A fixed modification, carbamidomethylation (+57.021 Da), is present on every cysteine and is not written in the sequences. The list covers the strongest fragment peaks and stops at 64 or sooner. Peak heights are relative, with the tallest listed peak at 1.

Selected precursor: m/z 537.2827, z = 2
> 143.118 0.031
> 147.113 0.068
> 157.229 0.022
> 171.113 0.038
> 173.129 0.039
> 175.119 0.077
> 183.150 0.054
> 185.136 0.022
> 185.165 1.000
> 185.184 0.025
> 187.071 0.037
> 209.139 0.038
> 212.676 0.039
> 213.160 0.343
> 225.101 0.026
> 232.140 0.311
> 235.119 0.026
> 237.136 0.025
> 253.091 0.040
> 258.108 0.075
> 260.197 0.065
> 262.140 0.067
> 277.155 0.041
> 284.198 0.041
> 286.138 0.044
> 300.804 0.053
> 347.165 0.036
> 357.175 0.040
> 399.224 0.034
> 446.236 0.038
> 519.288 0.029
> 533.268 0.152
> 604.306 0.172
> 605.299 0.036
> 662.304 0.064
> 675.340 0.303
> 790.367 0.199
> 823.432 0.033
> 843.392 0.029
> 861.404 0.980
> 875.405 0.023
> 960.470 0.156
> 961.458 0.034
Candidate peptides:
* IVADAASVDGR [confident]
Modifications: none; Formula: C44H76N14O17; Monoisotopic mass: 1072.5513 Da; Cleavages seen: 10 of 10; Protein's organism: Rattus norvegicus
Identified fragments: 175.119 y1, 232.140 y2, 347.165 y3, 446.236 y4, 533.268 y5, 604.306 y6, 675.340 y7, 790.367 y8, 861.404 y9, 960.470 y10, 213.160 b2, 284.198 b3, 399.224 b4, 843.392 y9-H2O, 185.165 a2, 143.118 VA-CO internal, 171.113 VA internal, 187.071 AD internal, 258.108 ADA internal, 286.138 VAD internal, 357.175 VADA internal

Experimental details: This sample is of Rattus norvegicus origin. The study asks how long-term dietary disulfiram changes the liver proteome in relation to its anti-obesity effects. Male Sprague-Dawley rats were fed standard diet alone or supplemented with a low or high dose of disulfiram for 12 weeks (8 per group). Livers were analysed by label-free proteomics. Experimental condition: strain: Sprague-Dawley; material: liver; treatment: disulfiram; dose: 100 mg/kg body weight; medium: standard diet; time: 12 weeks. enzyme=trypsin. Acquisition: HCD on Q Exactive.